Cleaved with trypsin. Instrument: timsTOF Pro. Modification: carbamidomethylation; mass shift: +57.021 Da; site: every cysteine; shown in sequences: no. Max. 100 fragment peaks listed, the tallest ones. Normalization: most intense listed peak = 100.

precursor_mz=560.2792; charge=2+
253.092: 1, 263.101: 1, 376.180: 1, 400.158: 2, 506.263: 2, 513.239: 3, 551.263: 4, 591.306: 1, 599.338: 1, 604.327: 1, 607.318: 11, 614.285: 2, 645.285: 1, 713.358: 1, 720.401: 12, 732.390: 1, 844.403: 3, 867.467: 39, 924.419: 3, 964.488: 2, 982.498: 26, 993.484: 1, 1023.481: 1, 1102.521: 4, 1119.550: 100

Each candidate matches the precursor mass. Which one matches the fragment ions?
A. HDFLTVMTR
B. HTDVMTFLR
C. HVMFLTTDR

A, sequence HDFLTVMTR. Matched ions (b and y): 10 for A, 1 for B and 1 for C.

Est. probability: 99%
Assignments: 253.092 -> b2, 263.101 -> internal DF, 400.158 -> b3, 506.263 -> y4, 513.239 -> b4, 607.318 -> y5, 614.285 -> b5, 713.358 -> b6, 720.401 -> y6, 844.403 -> b7, 867.467 -> y7, 964.488 -> y8-H2O, 982.498 -> y8, 1119.550 -> parent